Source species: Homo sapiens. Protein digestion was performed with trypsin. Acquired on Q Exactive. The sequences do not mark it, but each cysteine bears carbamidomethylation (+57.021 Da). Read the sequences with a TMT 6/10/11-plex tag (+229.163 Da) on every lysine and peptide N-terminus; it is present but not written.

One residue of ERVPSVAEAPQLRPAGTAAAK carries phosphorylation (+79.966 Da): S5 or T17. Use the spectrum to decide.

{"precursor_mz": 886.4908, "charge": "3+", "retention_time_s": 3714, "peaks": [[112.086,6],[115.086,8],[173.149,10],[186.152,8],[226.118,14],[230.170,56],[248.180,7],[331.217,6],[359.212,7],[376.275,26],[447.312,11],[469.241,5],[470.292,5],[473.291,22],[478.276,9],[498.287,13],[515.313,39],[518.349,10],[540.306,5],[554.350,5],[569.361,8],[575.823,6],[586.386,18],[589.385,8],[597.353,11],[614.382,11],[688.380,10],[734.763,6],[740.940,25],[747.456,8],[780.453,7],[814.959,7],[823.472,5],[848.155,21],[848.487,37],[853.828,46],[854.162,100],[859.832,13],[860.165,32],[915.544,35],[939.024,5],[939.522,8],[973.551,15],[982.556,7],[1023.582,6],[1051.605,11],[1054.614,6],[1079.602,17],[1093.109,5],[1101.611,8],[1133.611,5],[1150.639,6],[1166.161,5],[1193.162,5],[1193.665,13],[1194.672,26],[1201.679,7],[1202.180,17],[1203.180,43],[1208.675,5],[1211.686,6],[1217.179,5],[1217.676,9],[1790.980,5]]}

Assigned site S5: ERVPS(+79.97)VAEAPQLRPAGTAAAK. The assignment to S5 agrees with y13++ at 740.940, y6 at 747.456 and y8 at 915.544, while the assignment to T17 does not.

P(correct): 99%
Matched peaks:
m/z 112.086: imm R-NH3
m/z 226.118: int PAG
m/z 230.170: cleaved tag
m/z 331.217: a1
m/z 359.212: b1
m/z 376.275: y1
m/z 447.312: y2
m/z 469.241: int PAGTAA
m/z 498.287: b2-NH3
m/z 515.313: b2
m/z 518.349: y3
m/z 540.306: b8-H3PO4++
m/z 575.823: b9-H3PO4++
m/z 586.386: a3
m/z 589.385: y4
m/z 597.353: b3-NH3
m/z 614.382: b3
m/z 688.380: b11-H3PO4++
m/z 740.940: y13++
m/z 747.456: y6
m/z 780.453: b5-H3PO4
m/z 853.828: parent-H3PO4+++
m/z 854.162: parent-H3PO4+++ isotope
m/z 915.544: y8
m/z 973.551: y18-H3PO4++
m/z 1054.614: y9-NH3
m/z 1079.602: b8-H3PO4
m/z 1150.639: b9-H3PO4